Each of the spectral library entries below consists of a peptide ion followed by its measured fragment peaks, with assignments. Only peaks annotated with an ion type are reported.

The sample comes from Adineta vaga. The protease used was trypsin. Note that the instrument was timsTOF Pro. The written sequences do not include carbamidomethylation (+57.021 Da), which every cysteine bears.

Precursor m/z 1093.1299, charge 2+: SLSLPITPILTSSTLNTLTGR
270.145/5 [b3-H2O]
288.156/7 [b3]
294.180/1 [PIT-H2O internal]
312.192/3 [PIT internal]
333.187/2 [y3]
373.246/2 [a4]
383.229/10 [b4-H2O]
401.241/8 [b4]
425.276/1 [LPIT internal]
446.274/2 [y4]
480.283/4 [b5-H2O]
498.294/6 [b5]
512.307/3 [PILTS internal]
522.329/2 [PITPI internal]
547.317/2 [y5]
583.380/3 [a6]
593.366/4 [b6-H2O]
599.341/3 [PILTSS internal]
611.376/10 [b6]
635.415/3 [PITPIL internal]
661.364/5 [y6]
684.429/5 [a7]
694.414/18 [b7-H2O]
712.425/21 [b7]
774.449/2 [y7]
791.466/1 [b8-H2O]
809.481/1 [b8]
875.494/2 [y8]
922.561/3 [b9]
962.522/4 [y9]
1017.630/2 [b10-H2O]
1035.649/3 [b10]
1049.561/7 [y10]
1150.608/8 [y11]
1263.692/3 [y12]
1473.827/19 [y14]
1574.874/12 [y15]
1766.994/3 [y17-H2O]
1785.013/89 [y17]
1898.098/13 [y18]
1985.128/6 [y19]
2185.243/100 [precursor]
Assignment confidence: confident, 99%